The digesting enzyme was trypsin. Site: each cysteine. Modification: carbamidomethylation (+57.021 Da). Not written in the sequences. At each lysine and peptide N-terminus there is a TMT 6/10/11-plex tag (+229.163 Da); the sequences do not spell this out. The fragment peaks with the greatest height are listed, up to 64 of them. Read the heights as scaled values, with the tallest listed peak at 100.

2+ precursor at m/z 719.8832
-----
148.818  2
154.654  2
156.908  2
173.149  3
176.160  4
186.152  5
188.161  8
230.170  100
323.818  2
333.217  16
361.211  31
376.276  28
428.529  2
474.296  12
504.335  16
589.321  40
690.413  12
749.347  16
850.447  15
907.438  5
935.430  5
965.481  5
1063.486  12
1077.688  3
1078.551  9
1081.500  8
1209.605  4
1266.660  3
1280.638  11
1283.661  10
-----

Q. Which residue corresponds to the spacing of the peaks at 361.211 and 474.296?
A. Delta = 113.085; match: leucine or isoleucine (L/I) (residue mass 113.084).

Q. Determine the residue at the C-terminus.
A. K (lysine).

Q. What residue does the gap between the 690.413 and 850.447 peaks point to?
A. The peaks are 160.034 apart, matching cysteine (C) with carbamidomethylation with residue mass 160.031.

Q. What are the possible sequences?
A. MLDCWQK
How sure: high, 99%
Close rivals: n/a

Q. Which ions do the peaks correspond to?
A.
tag ion	230.170
b3	589.321
b1	361.211
y1	376.276
y2	504.335
a1	333.217
b4	749.347
y4	850.447
y3	690.413
b2	474.296
b6	1063.486
y6	1078.551
a5	907.438
b5	935.430
y5	965.481

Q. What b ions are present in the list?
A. b1, b2, b3, b4, b5 and b6.

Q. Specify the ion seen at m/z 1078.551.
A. m/z 1078.551 is identified as y6, representing the last 6 residues (LDCWQK), charge 1+.

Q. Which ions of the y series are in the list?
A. y1, y2, y3, y4, y5 and y6.